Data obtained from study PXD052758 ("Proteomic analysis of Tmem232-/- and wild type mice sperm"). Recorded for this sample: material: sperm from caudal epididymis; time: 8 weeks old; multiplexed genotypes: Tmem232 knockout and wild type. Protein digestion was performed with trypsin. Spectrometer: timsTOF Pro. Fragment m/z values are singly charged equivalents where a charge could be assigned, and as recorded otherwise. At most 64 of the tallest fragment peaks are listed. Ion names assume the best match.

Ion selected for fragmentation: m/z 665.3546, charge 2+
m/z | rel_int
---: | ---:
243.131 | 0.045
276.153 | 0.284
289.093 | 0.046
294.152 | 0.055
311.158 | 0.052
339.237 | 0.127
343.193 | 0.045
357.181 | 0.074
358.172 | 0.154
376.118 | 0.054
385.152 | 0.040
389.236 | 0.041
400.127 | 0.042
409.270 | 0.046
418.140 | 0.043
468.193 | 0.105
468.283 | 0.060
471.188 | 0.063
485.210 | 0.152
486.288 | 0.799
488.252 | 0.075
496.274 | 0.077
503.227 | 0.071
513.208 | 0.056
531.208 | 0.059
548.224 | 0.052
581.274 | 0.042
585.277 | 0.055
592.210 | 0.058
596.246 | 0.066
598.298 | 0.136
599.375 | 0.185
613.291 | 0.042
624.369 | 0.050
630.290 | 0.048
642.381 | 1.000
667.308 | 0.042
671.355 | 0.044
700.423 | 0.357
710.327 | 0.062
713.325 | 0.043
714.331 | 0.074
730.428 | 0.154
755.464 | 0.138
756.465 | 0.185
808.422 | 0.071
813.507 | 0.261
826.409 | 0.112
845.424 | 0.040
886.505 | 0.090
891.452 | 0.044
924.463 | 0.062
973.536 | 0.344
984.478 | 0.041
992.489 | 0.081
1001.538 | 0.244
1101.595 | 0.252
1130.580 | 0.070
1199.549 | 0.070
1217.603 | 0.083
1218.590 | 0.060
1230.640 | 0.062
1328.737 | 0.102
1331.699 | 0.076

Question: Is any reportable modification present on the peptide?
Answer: Yes - carbamidomethylation on C4.

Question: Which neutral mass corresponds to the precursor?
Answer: The calculation (m/z − 1.00728) × 2 returns 1328.695 Da.

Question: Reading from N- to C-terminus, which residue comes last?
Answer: Residue: glutamate (E).

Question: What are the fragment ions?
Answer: 276.153 = y2 | 389.236 = y3 | 486.288 = y4 | 599.375 = y5 | 700.423 = y6 | 813.507 = y7 | 973.536 = y8 | 1101.595 = y9 | 1230.640 = y10 | 630.290 = b5 | 468.283 = y4-H2O | 713.325 = b6-H2O | 826.409 = b7-H2O | 339.237 = int PIK | 400.127 = int EQC(+57.02)-H2O | 418.140 = int EQC(+57.02) | 488.252 = int C(+57.02)ITL | 503.227 = int QC(+57.02)IT

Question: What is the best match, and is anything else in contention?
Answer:
1) VEQC(+57.02)ITLPIKE	near certain